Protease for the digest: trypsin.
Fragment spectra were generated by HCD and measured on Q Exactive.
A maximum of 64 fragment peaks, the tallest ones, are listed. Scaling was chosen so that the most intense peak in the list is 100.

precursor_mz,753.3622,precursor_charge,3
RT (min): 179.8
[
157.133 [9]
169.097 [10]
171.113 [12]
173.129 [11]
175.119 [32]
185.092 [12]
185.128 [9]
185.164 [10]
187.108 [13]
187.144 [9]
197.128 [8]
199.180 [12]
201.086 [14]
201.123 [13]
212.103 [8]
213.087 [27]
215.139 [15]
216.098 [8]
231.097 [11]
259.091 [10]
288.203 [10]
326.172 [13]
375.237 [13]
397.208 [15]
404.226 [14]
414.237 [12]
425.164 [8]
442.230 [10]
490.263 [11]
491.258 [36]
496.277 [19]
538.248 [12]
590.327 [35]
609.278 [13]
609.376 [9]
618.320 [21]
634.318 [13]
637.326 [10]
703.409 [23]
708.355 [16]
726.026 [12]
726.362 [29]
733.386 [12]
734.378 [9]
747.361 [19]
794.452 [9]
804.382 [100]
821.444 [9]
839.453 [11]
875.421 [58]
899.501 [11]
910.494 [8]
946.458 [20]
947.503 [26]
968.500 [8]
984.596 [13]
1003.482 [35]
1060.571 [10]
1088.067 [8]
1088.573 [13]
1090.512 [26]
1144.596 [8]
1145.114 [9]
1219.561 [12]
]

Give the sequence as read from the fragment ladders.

Since the precursor at m/z 753.3622 has charge 3+, its neutral mass is 2257.065 Da.

y ladder from the C-terminus, baseline water + proton = 19.018:
y1 175.119: +156.101 = R
y2 288.203: +113.084 = L/I
y3 375.237: +87.034 = S
y4 490.263: +115.026 = D
y5 618.320: +128.057 = Q
y6 747.361: +129.041 = E
y7 804.382: +57.021 = G
y8 875.421: +71.039 = A
y9 946.458: +71.037 = A
y10 1003.482: +57.024 = G
y11 1090.512: +87.030 = S
y12 1219.561: +129.049 = E
What is left from the last y ion to MH+: 1038.51 = residues left unassigned

b ladder as read from the N-terminus, with a proton (1.007) as the base:
b2 231.097: +230.090 = perhaps E + T, or M + V (order unknown)
b? 726.362: +495.265 = residues left unassigned
b? 839.453: +113.091 = L/I
b? 910.494: +71.041 = A

From b 910.494, y 1219.561 and the neutral mass: 129.02 = E

Together the steps give {230.090}{495.265}LAEESGAAGEQDSLR, with each open stretch written as its mass. L is written for L/I.

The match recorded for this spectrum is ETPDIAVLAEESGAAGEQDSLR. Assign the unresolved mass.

The gap of 230.090 is ET, calculated 230.090.
The gap of 495.265 is PDIAV, calculated 495.269.
The whole peptide comes to 2257.071 Da, against 2257.065 measured.

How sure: 0.99
Labelled peaks:
  157.133 IA-CO internal
  171.113 AV internal
  173.129 SL-CO internal
  175.119 y1+
  185.128 IA internal
  201.086 AE internal
  201.123 SL internal
  213.087 b2-H2O+
  216.098 SGA internal
  231.097 b2+
  259.091 EE internal
  288.203 y2+
  326.172 PDI internal
  375.237 y3+
  397.208 PDIA internal
  425.164 b4-H2O+
  490.263 y4+
  496.277 PDIAV internal
  538.248 b5-H2O+
  618.320 y5+
  708.355 b7-H2O+
  726.362 b7+
  747.361 y6+
  804.382 y7+
  821.444 b8-H2O+
  839.453 b8+
  875.421 y8+
  910.494 b9+
  946.458 y9+
  1003.482 y10+
  1090.512 y11+
  1219.561 y12+